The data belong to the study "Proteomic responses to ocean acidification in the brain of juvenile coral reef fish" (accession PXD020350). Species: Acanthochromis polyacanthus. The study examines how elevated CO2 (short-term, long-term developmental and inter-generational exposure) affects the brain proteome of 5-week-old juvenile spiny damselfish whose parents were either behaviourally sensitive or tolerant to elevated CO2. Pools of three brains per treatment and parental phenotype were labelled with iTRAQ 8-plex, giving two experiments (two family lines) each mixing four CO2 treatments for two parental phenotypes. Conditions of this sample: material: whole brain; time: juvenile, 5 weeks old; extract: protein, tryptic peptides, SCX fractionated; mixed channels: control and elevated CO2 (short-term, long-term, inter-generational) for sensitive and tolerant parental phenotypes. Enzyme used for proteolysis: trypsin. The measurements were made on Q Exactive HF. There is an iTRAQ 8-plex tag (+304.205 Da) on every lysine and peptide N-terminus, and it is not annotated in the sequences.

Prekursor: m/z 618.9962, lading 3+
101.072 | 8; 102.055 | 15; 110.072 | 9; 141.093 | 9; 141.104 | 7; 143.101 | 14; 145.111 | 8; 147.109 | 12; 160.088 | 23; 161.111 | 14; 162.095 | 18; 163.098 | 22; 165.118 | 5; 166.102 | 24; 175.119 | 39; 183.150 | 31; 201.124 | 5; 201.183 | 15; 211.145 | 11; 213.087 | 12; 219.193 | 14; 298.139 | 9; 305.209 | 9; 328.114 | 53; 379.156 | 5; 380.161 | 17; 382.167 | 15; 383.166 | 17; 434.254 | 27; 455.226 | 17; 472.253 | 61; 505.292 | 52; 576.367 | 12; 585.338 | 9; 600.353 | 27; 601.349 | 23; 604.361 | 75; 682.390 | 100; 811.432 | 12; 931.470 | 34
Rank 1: EAVPDDLEPLPAER - secure
Molecular formula: C74[13C]7H131N20[15N]O28
Calculated monoisotopic mass: 1853.9678 Da
Mass error: -0.5 ppm
Matched intensity: 64%
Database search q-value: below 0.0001
Residues the ladder does not order: P4-D6, P11-E13
Assignments: [(682.390, "y6"), (604.361, "b3"), (472.253, "y4"), (328.114, "int(PDD)"), (505.292, "b2"), (175.119, "y1"), (931.470, "b6"), (183.150, "int(PL-CO)"), (434.254, "b1"), (455.226, "y4-NH3"), (102.055, "imm E"), (576.367, "a3"), (213.087, "int(PD)"), (811.432, "y7"), (211.145, "int(PL)"), (298.139, "int(PAE)"), (585.338, "y5")]